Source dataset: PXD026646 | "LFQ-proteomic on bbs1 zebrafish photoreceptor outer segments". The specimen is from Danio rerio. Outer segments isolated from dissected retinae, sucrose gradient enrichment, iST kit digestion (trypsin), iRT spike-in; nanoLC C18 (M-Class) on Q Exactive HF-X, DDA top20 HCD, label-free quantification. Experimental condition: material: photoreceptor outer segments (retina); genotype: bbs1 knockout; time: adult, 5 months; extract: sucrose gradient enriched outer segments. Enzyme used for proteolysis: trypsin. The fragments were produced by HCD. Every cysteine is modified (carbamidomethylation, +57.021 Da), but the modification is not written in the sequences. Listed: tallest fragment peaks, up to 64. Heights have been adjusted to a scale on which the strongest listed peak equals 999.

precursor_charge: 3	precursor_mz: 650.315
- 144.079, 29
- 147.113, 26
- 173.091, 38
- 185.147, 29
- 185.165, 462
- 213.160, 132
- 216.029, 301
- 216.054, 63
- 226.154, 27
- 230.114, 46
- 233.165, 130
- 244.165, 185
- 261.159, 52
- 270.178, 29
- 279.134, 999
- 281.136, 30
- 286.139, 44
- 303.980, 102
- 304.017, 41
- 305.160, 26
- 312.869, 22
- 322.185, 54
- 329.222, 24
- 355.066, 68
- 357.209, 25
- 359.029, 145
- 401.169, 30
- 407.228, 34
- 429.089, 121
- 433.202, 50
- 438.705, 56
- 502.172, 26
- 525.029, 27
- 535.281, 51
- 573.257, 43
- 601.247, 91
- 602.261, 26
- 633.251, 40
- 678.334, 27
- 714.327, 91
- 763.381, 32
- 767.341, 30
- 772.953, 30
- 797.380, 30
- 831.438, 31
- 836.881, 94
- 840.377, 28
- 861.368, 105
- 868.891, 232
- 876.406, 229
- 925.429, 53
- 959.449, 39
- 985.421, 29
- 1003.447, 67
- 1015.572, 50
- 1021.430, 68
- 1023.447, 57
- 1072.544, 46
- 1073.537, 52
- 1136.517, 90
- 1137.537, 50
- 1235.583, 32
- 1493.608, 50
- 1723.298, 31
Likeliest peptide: VLGFCHVLM[Oxidation]PEDQYPK, confident, 99%
Explained intensity: 36%
Cleavages seen: 11 of 15
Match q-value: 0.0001
Neutral mass: 1947.923 Da
Peak labels: 147.113 -> y1, 185.165 -> a2, 213.160 -> b2, 226.154 -> y2-H2O, 244.165 -> y2, 270.178 -> b3, 407.228 -> y3, 438.705 -> y7²⁺, 535.281 -> y4, 633.251 -> int. PEDQY, 714.327 -> b6, 840.377 -> y13²⁺, 868.891 -> y14²⁺, 876.406 -> y7, 925.429 -> y15²⁺, 959.449 -> y8-CH4SO, 1023.447 -> y8, 1073.537 -> b9, 1136.517 -> y9, 1235.583 -> y10